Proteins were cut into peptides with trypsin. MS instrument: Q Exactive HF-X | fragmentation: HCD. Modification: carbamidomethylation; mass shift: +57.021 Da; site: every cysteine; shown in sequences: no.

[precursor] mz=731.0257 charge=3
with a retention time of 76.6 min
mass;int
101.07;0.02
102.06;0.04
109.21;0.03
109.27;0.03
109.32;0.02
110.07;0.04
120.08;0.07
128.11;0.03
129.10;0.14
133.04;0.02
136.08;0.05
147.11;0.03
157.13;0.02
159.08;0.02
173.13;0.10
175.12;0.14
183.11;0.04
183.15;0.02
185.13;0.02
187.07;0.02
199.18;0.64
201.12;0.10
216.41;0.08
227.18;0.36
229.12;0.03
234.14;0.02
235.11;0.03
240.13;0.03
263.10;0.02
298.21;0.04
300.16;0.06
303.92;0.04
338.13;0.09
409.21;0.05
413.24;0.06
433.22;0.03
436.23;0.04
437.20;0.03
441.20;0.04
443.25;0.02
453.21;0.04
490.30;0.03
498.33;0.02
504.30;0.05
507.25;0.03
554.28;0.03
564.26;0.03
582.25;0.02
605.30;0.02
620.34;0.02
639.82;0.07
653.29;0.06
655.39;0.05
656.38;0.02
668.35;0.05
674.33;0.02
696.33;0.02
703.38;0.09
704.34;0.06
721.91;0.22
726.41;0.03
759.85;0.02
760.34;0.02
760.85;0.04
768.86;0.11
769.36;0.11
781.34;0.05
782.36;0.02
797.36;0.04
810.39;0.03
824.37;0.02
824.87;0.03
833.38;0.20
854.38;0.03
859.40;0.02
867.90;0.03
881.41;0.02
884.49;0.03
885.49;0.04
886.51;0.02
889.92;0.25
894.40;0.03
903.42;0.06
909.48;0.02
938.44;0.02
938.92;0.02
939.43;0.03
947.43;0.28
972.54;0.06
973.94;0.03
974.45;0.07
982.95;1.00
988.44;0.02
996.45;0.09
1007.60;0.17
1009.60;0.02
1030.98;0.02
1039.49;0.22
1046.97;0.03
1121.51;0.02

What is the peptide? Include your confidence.
ILADLEEENRNLQAEYDR, near certain

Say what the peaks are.
imm Q (101.07), imm E (102.06), imm Y (136.08), int(LA-28) (157.13), int(AD-28) (159.08), y1 (175.12), int(LA) (185.13), int(AD) (187.07), a2 (199.18), int(DL-28) (201.12), b2 (227.18), int(DL) (229.12), b3 (298.21), int(LAD) (300.16), b4 (413.24), y3 (453.21), y4 (582.25), y10(2+) (639.82), y5 (653.29), y11(2+) (704.34), y12-18(2+) (759.85), y12-17(2+) (760.34), y12(2+) (768.86), y12(2+)+i (769.36), y6 (781.34), y13-18(2+) (824.37), y13-17(2+) (824.87), y13(2+) (833.38), y14-17(2+) (881.41), y14(2+) (889.92), y15-18(2+) (938.44), y15-17(2+) (938.92), y15(2+) (947.43), y16-18(2+) (973.94), y16-17(2+) (974.45), y16(2+) (982.95), y17-17(2+) (1030.98), y17(2+) (1039.49)

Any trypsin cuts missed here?
Cleavage was missed after R10, for a total of 1.

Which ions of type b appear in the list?
b2, b3 and b4.